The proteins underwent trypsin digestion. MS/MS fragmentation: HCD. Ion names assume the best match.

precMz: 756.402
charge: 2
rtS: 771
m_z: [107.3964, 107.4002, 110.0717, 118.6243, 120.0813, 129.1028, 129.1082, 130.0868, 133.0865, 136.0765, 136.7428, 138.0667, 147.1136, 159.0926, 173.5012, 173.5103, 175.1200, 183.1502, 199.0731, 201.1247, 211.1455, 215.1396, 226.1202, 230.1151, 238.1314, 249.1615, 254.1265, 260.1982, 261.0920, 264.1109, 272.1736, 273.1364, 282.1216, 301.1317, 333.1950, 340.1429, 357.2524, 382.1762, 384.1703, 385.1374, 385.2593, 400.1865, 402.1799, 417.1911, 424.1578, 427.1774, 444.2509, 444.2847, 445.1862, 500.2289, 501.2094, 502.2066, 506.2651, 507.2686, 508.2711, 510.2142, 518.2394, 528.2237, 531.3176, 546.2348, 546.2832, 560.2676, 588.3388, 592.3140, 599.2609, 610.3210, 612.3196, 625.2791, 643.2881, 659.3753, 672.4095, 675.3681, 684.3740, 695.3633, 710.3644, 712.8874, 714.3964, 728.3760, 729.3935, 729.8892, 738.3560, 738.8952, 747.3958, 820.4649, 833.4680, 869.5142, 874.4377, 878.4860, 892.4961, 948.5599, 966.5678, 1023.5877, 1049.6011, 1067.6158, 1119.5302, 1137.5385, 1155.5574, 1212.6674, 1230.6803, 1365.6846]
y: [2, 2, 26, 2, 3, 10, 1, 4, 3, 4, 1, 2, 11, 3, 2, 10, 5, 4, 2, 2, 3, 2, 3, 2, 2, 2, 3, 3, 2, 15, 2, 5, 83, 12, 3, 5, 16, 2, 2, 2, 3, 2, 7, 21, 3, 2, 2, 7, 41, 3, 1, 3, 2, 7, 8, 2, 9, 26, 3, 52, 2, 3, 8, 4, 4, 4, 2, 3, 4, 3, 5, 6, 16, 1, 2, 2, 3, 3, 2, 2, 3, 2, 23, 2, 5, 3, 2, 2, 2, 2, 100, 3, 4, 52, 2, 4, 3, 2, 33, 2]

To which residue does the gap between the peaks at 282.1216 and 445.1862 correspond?
The gap equals 163.0646 and corresponds to tyrosine (Y), which has a residue mass of 163.0633.

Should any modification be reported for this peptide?
The answer is no.

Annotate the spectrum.
110.0717 immonium H; 129.1028 y1-H2O; 130.0868 y1-NH3; 136.0765 immonium Y; 147.1136 y1; 183.1502 internal PI-CO; 211.1455 internal PI; 226.1202 internal PAG; 254.1265 a3; 260.1982 y2; 264.1109 b3-H2O; 273.1364 internal HY-CO; 282.1216 b3; 301.1317 internal HY; 357.2524 y3; 384.1703 internal HYT-H2O; 400.1865 internal PAGSS; 402.1799 internal HYT; 417.1911 a4; 427.1774 b4-H2O; 444.2847 y4; 445.1862 b4; 518.2394 a5; 528.2237 b5-H2O; 531.3176 y5; 546.2348 b5; 588.3388 y6; 625.2791 b6-H2O; 643.2881 b6; 659.3753 y7; 675.3681 y13-H2O++; 684.3740 y13++; 712.8874 y14++; 738.3560 b7-H2O; 747.3958 precursor-H2O++; 869.5142 y9; 948.5599 y10-H2O; 966.5678 y10; 1049.6011 y11-H2O; 1067.6158 y11; 1137.5385 b12-H2O; 1155.5574 b12; 1212.6674 y12-H2O; 1230.6803 y12; 1365.6846 b14

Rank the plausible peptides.
SGHYTPIPAGSSPLK
Confidence in the match: confident, 99%

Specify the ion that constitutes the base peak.
The ion observed at m/z 966.5678 is y10. It represents the last 10 residues (PIPAGSSPLK), charge 1+.

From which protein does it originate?
H/ACA ribonucleoprotein complex subunit CBF5 (CBF5, P33322), residues 36 to 50.

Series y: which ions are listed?
y1, y2, y3, y4, y5, y6, y7, y9, y10, y11, y12, y13 and y14.

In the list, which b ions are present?
b3, b4, b5, b6, b12 and b14.